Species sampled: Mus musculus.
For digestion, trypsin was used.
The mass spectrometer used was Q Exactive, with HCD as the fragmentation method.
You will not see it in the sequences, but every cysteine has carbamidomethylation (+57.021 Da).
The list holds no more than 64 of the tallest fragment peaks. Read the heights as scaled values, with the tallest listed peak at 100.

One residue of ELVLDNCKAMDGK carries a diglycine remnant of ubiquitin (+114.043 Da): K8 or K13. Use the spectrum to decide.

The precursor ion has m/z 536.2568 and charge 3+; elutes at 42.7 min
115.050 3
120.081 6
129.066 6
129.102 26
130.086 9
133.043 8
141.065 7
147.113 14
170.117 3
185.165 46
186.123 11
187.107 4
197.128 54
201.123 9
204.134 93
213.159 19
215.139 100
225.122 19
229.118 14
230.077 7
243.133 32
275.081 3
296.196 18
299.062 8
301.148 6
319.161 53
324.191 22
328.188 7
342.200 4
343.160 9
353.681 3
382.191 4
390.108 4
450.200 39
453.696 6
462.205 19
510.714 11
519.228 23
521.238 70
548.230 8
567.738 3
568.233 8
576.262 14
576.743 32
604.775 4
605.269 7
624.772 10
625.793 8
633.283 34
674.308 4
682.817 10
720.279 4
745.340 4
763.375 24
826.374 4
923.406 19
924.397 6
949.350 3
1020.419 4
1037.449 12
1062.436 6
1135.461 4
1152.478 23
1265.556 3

The evidence from y2 at 204.134, y3 at 319.161 and y5 at 521.238 fits K8 and not K13. ELVLDNCK[GG]AMDGK, with K8 as the site.

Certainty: 99%
Identified fragments: y1-18 (129.102) | y1-17 (130.086) | immonium C(cam) (133.043) | y1 (147.113) | int. LV-28 (185.165) | y2-18 (186.123) | y2-17 (187.107) | int. LD-28 (201.123) | y2 (204.134) | int. LV (213.159) | a2 (215.139) | b2-18 (225.122) | int. LD (229.118) | int. DN (230.077) | b2 (243.133) | int. NC (275.081) | y3-18 (301.148) | y3 (319.161) | b3-18 (324.191) | int. VLD (328.188) | b3 (342.200) | int. LDN (343.160) | y6(2+) (382.191) | int. DNC (390.108) | y4 (450.200) | y7-17(2+) (453.696) | y7(2+) (462.205) | y8-17(2+) (510.714) | y8(2+) (519.228) | y5 (521.238) | y9-18(2+) (567.738) | y9-17(2+) (568.233) | y9(2+) (576.743) | y10-17(2+) (624.772) | y10(2+) (633.283) | y11-17(2+) (674.308) | y11(2+) (682.817) | y6 (763.375) | b7-18 (826.374) | y7 (923.406) | y8-17 (1020.419) | y8 (1037.449) | y9 (1152.478) | y10 (1265.556)